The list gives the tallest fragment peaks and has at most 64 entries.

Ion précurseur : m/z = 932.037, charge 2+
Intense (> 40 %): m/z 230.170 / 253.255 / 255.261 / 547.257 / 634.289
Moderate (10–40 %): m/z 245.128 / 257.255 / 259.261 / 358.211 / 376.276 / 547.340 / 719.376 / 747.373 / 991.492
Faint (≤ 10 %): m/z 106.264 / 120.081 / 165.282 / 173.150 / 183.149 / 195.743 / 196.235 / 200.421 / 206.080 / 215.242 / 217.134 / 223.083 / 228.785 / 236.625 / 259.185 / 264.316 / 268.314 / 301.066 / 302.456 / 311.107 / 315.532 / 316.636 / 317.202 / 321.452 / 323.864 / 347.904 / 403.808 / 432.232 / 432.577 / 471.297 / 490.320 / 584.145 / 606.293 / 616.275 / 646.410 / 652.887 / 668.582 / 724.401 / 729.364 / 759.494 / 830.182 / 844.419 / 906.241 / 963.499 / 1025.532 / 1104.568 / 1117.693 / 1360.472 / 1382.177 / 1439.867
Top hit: [TMT6plex]-SDDSIPFLLVGNK[TMT6plex] 99%
Mods: a TMT 6/10/11-plex tag on the N-terminus and a TMT 6/10/11-plex tag on K13
Chemical formula: C79[13C]8H141N17[15N]2O25
Calculated mass: 1862.0555 Da
Intensity explained: 50%
Cleavages seen: 12 of 12
Source protein: small monomeric GTPase (MGAL_10B004323, A0A8B6BL53)
Protein's organism: Mytilus galloprovincialis
Explained peaks:
376.276  y1+
490.320  y2+
547.340  y3+
646.410  y4+
759.494  y5+
317.202  b1+
432.232  b2+
547.257  b3+
634.289  b4+
747.373  b5+
844.419  b6+
991.492  b7+
1104.568  b8+
616.275  b4-H2O+
729.364  b5-H2O+
606.293  a4+
719.376  a5+
963.499  a7+
358.211  internal IPF
471.297  internal IPFL
120.081  imm(F)
230.170  intact tag

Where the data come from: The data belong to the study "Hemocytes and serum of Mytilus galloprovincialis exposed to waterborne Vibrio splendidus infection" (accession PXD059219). Sampled organism(s): Mytilus galloprovincialis. Experimental condition: run type: fraction series; material: hemocytes; tmt mix: 5 control and 5 Vibrio splendidus infected pools; fraction: high pH fraction 6. Peptides were produced with trypsin as the protease. Instrument used: LTQ Orbitrap Elite.